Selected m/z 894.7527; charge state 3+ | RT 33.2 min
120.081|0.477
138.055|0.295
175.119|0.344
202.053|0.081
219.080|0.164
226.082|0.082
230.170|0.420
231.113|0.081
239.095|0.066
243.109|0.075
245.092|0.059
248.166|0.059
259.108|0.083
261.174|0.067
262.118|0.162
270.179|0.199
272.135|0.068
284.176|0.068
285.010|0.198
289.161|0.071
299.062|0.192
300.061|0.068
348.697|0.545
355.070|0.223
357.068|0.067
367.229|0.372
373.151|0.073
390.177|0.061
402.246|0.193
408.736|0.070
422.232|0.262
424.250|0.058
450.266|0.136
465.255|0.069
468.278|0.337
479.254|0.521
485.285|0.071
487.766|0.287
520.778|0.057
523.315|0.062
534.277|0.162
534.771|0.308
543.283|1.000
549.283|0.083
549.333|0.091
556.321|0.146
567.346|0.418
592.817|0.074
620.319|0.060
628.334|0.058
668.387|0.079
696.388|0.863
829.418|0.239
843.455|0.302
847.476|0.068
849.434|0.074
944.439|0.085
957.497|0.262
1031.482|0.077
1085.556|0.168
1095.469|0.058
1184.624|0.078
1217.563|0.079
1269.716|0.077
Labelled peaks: [(175.12, "y1 +R"), (289.16, "y2 +N"), (402.25, "y3 +L"), (549.28, "y4 +M[Oxidation]"), (620.32, "y5 +A"), (1095.47, "y10"), (367.23, "b1 +[TMT6plex]-H"), (468.28, "b2 +T"), (567.35, "b3 +V"), (284.18, "b3++"), (696.39, "b4 +E"), (348.70, "b4++"), (843.46, "b5 +F"), (422.23, "b5++"), (957.50, "b6 +N"), (479.25, "b6++"), (1085.56, "b7 +Q"), (543.28, "b7++"), (1184.62, "b8 +V"), (592.82, "b8++"), (628.33, "b9++ +A"), (272.14, "y2-NH3"), (485.29, "y4-CH4SO"), (556.32, "y5-CH4SO"), (829.42, "y8-CH4SO"), (944.44, "y9-CH4SO"), (1031.48, "y10-CH4SO"), (450.27, "b2-H2O"), (549.33, "b3-H2O"), (534.28, "b7-H2O++"), (534.77, "b7-NH3++"), (219.08, "int(AM[Oxidation])"), (243.11, "int(NQ)"), (262.12, "int(FN)"), (390.18, "int(FNQ)"), (120.08, "Imm-F"), (230.17, "whole tag")]
Plausible peptides:
1. [TMT6plex]-HTVEFNQVAM[Oxidation]ANSDGSEAM[Oxidation]LNR [almost certain]
Elemental formula: C107[13C]4H177N32[15N]O40S2
Calculated mass: 2681.2377 Da
Mass error: -0.5 ppm
From protein: CCR4-NOT transcription complex subunit 6-like (Cnot6l, Q8VEG6)
Location: 298-319
Order not fixed by the main ion series: M10-N12, S13-E17

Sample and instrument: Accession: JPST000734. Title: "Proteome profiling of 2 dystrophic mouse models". The material is from Mus musculus. Conditions of this sample: strain: C57BL/6 background; material: tibialis anterior muscle; health: mixed: healthy and Duchenne muscular dystrophy models; multiplexed genotypes: wild type, mdx, mdx52 (3 mice each); fraction: IEF fraction 55. Digestion enzyme: trypsin. Setup: Q Exactive, HCD.